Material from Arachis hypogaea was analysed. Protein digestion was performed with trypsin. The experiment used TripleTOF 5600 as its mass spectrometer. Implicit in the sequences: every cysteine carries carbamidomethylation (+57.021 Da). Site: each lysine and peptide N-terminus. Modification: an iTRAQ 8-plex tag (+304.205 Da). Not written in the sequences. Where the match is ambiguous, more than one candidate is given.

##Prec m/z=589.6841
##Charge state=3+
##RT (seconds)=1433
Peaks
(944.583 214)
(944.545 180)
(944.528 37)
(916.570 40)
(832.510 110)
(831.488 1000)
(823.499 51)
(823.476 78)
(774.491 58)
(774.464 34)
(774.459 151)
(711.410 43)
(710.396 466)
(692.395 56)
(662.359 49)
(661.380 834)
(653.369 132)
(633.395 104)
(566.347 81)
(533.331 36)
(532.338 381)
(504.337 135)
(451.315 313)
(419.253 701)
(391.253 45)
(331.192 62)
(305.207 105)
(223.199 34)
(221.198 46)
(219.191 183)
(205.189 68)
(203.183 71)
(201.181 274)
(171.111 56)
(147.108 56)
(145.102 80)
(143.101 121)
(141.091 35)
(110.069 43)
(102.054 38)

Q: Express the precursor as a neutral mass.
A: M = (m/z − 1.00728) × 3 = 1766.030 Da.

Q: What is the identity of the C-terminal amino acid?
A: It is lysine (K).

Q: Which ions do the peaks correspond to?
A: 451.315 (y1 +K) | 566.347 (y2 +D) | 653.369 (y3 +S) | 710.396 (y4 +G) | 823.476 (y5 +I) | 419.253 (b1 +N) | 532.338 (b2 +I) | 661.380 (b3 +E) | 774.464 (b4 +I) | 831.488 (b5 +G) | 944.583 (b6 +I) | 692.395 (y4-H2O) | 391.253 (a1) | 504.337 (a2) | 633.395 (a3) | 916.570 (a6) | 171.111 (int. IG) | 102.054 (immonium E)

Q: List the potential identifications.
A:
1. NIEIGIIGSDK (99%)

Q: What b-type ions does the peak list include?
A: b1, b2, b3, b4, b5 and b6.

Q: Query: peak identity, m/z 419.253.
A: That peak, m/z 419.253, is b1: the first residue (N), charge 1+.